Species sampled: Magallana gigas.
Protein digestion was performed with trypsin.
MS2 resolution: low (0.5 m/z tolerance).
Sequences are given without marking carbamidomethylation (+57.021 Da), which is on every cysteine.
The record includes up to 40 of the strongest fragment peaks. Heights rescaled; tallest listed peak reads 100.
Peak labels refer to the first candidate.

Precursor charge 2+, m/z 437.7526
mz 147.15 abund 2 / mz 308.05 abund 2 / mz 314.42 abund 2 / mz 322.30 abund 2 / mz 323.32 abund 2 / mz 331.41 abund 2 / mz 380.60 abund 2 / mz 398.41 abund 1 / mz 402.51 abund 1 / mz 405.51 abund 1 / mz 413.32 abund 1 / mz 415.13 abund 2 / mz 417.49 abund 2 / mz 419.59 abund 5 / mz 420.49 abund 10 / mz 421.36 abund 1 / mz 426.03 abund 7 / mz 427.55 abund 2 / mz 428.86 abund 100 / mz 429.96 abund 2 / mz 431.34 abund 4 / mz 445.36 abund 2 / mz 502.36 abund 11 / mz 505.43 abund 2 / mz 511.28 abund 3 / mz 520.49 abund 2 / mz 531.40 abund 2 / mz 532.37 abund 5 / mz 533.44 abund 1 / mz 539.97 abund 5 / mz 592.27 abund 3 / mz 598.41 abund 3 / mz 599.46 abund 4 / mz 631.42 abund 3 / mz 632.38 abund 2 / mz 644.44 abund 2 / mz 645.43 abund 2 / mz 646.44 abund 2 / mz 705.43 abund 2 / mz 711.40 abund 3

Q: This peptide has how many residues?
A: Residue count: 8.

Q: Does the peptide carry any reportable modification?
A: No modification to report.

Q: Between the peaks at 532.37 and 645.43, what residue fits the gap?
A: Delta = 113.06; match: leucine or isoleucine (L/I) (residue mass 113.08).

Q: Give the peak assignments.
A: 532.37 y5 | 645.43 y6 | 598.41 b6-NH3 | 711.40 b7-NH3 | 428.86 prec-H2O^2 | 533.44 y5+i

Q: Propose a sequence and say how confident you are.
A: QTLSNALK, probability 99%

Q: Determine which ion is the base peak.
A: The signal at m/z 428.86 corresponds to prec-H2O^2, namely the whole peptide after loss of water.